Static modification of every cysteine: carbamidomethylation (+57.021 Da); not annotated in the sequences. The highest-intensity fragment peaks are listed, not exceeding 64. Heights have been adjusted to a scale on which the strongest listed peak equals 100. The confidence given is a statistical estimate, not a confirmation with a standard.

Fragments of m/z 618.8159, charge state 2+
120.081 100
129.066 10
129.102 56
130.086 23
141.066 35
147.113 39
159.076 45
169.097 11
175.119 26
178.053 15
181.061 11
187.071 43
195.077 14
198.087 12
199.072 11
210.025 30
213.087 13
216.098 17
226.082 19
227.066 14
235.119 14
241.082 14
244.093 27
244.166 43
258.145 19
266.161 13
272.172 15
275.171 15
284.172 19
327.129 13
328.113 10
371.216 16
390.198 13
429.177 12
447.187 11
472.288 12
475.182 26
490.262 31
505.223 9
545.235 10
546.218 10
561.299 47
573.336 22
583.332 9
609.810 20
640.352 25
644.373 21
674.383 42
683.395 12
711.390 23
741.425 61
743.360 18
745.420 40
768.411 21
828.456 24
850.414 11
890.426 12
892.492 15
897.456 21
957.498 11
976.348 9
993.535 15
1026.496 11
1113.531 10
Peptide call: QDTFALASQQK
Match probability: 99%
Modifications: none
Calculated monoisotopic mass: 1235.6146 Da
Precursor mass error: +2.1 ppm
Explained intensity: 44%
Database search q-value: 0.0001
Protein match: 3-ketoacyl-CoA thiolase, peroxisomal (ACAA1, P09110)
Organism: Homo sapiens
Order not fixed by the main ion series: Q1-D2, S8-Q9
Peaks accounted for:
120.081,immonium F
129.102,y1-H2O
130.086,y1-NH3
147.113,y1
216.098,a2
226.082,b2-H2O
227.066,b2-NH3
244.093,b2
258.145,y2-NH3
275.171,y2
327.129,b3-H2O
328.113,b3-NH3
475.182,b4-NH3
490.262,y4
545.235,b5-H2O
546.218,b5-NH3
561.299,y5
609.810,precursor-H2O²⁺
674.383,y6
745.420,y7
892.492,y8
993.535,y9

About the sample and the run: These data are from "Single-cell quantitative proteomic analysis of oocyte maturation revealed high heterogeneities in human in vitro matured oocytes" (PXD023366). Sample origin: Homo sapiens. Protease for the digest: trypsin. The spectra come from Q Exactive HF, and fragmentation was by HCD.